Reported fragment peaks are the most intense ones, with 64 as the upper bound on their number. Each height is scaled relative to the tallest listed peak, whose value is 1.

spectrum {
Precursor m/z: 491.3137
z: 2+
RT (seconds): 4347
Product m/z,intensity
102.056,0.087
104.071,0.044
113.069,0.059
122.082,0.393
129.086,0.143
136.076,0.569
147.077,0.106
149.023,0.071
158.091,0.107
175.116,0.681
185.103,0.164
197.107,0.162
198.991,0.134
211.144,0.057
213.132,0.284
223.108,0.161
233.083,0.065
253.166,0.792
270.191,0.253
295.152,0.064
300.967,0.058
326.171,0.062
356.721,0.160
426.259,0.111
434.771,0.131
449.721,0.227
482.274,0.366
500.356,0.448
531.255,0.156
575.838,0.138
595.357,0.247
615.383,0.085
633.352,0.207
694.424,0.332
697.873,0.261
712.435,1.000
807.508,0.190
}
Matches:
1. IRPDLVLR (confident)
Modified residues: none; Chemical formula: C44H80N14O11; Calculated mass: 980.6131 Da; Error: -0.3 ppm; Matched intensity: 50%; Backbone bonds with an ion: 7 of 7; Precursor neutral mass: 980.613 Da; Order not shown by the fragments: none
Assigned peaks: y1-NH3+ (158.091) | b2-NH3+ (253.166) | b2+ (270.191) | int(PDL) (326.171) | y6++ (356.721) | y7-NH3++ (426.259) | y7++ (434.771) | b4+ (482.274) | y4+ (500.356) | b5+ (595.357) | y5+ (615.383) | b6+ (694.424) | y6+ (712.435) | b7+ (807.508)

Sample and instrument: The sample under study is from Arabidopsis thaliana. The peptides result from digestion with trypsin. Recorded on Orbitrap Exploris 480.